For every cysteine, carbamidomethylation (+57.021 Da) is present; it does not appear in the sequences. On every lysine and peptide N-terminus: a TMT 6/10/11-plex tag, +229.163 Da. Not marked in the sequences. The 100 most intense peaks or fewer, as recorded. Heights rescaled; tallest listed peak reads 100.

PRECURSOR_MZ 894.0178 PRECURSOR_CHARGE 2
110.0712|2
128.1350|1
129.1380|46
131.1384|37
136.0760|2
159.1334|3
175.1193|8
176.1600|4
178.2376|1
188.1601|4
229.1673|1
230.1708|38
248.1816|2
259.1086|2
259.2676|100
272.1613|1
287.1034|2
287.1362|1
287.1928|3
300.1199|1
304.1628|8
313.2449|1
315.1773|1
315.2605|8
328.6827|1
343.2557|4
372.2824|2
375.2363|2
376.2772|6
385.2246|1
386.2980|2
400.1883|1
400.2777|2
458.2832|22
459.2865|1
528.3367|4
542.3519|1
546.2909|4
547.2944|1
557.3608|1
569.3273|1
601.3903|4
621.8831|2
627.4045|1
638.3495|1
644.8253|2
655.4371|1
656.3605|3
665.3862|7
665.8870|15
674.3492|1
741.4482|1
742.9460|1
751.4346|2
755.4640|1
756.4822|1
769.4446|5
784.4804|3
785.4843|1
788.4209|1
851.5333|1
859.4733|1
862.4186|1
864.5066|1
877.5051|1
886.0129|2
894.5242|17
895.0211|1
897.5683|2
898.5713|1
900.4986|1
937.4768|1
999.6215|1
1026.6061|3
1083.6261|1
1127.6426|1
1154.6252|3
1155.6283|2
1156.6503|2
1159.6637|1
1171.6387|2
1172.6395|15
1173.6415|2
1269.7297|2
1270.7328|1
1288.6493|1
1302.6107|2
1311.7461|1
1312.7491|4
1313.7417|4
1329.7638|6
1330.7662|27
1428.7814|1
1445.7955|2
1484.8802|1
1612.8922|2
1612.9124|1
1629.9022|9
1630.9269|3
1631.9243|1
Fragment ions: 175.1193 (y1), 304.1628 (y2), 546.2909 (y4), 788.4209 (y6), 1329.7638 (y9), 665.3862 (y9²⁺), 343.2557 (b1), 458.2832 (b2), 999.6215 (b5), 287.1362 (y2-NH3), 1311.7461 (y9-H2O), 315.2605 (a1), 230.1708 (cleaved tag), 128.1350 (tag reporter), 129.1380 (tag reporter), 131.1384 (tag reporter), 459.2865 (b2+i), 547.2944 (y4+i)
Potential peptides:
1. IDPSKLELEER, near certain
PTMs: only the fixed ones
Chemical formula: C73[13C]8H137N17[15N]2O25
Calculated mass: 1786.0242 Da
Error: -1.8 ppm
Backbone bonds with an ion: 6 of 10
Taxon: Bacillus subtilis
Measured neutral mass: 1786.021 Da
Order not fixed by the main ion series: P3-K5, L6-E7, L8-E9

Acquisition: Species sampled: Bacillus subtilis PY79. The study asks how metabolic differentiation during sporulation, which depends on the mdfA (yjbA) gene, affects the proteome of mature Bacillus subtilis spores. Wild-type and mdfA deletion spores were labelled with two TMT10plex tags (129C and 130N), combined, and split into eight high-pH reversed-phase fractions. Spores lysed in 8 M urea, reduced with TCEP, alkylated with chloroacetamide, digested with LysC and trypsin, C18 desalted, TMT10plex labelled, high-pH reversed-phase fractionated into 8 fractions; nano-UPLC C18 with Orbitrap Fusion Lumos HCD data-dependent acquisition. enzyme=trypsin.